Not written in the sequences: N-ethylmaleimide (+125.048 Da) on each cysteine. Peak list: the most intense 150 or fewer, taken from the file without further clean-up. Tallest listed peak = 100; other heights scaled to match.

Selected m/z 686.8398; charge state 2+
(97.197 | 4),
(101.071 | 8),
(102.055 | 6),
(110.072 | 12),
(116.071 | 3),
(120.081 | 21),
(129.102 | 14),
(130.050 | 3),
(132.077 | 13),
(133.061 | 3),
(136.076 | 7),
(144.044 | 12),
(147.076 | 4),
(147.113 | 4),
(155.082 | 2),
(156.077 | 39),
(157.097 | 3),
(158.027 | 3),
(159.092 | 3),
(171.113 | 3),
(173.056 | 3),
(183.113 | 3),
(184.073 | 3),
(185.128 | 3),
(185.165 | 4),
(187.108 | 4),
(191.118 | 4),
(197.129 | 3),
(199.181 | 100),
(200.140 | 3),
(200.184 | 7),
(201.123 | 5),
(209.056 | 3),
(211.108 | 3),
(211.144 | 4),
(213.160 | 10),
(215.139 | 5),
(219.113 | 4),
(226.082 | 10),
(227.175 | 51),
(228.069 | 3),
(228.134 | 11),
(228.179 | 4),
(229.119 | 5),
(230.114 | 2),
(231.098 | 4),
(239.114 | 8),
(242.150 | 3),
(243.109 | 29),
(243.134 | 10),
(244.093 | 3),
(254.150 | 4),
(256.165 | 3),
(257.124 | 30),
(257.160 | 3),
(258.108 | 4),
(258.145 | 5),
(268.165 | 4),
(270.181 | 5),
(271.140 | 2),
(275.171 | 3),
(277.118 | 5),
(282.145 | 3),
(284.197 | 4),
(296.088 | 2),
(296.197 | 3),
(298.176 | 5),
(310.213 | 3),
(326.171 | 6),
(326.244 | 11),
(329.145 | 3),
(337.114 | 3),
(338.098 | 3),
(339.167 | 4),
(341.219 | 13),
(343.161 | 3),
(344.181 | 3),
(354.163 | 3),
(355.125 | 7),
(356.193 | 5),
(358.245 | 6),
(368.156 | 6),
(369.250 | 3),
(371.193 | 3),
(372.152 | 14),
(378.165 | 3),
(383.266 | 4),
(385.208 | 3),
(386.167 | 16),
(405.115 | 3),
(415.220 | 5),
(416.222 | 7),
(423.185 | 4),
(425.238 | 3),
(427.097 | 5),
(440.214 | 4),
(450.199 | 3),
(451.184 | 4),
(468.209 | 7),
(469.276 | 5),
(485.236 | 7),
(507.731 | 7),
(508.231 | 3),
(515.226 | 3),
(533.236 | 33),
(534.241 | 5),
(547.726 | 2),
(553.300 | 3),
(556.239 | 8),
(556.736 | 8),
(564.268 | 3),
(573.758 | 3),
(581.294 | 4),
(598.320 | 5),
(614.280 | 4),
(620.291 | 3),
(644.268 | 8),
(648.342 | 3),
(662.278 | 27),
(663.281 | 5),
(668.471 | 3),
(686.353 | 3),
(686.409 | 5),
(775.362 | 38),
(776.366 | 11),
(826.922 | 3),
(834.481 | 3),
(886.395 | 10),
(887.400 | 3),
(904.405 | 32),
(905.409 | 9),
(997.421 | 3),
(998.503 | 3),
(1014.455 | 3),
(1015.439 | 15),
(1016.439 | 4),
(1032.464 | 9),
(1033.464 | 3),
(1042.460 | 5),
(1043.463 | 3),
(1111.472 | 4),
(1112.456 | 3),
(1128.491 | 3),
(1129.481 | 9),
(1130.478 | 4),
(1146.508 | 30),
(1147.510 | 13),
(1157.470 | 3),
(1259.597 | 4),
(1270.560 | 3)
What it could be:
1) LLNQELEFETH (confident)
Bonds covered: 10 of 10
Source protein: Vitellogenin-2 (vit-2, P05690)
Location: 812-822
Organism: Caenorhabditis elegans
Residues whose order the peaks leave open: none
Labelled peaks: 101.071 imm(Q); 102.055 imm(E); 110.072 imm(H); 120.081 imm(F); 156.077 y1; 199.181 a2; 200.140 int(LN-CO); 200.184 a2 13C; 215.139 int(EL-CO); 227.175 b2; 228.134 int(LN); 228.179 b2 13C; 230.114 int(QE-CO); 231.098 int(ET); 239.114 y2-H2O; 243.109 int(NQ); 243.134 int(EL); 257.124 y2; 258.108 int(QE); 277.118 int(EF); 341.219 b3; 356.193 int(LNQ); 368.156 y3-H2O; 371.193 int(QEL); 372.152 int(NQE); 378.165 int(FET); 386.167 y3; 469.276 b4; 485.236 int(LNQE); 507.731 y8-H2O^2+; 508.231 y8-H2O^2+ 13C; 515.226 y4-H2O; 533.236 y4; 534.241 y4 13C; 573.758 y9^2+; 581.294 b5-NH3; 598.320 b5; 644.268 y5-H2O; 662.278 y5; 663.281 y5 13C; 775.362 y6; 776.366 y6 13C; 886.395 y7-H2O; 887.400 y7-H2O 13C; 904.405 y7; 905.409 y7 13C; 1014.455 y8-H2O; 1015.439 y8-NH3; 1016.439 y8-NH3 13C; 1032.464 y8; 1033.464 y8 13C; 1128.491 y9-H2O; 1129.481 y9-NH3; 1130.478 y9-NH3 13C; 1146.508 y9; 1147.510 y9 13C; 1259.597 y10

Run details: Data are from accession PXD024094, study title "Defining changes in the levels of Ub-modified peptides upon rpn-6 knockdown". The sample was prepared from Caenorhabditis elegans. Worms lysed in urea, trypsin digested, diGly (K-ε-GG) antibody enrichment of Ub-peptides, C18 StageTip cleanup, label-free LC-MS/MS on Q Exactive Plus. Sample details: material: whole worms; genotype: wild type; time: day 5 of adulthood; extract: diGly (K-ε-GG) peptide enrichment; treatment: vector RNAi (control). Proteolysis: trypsin. Note that fragmentation was by HCD.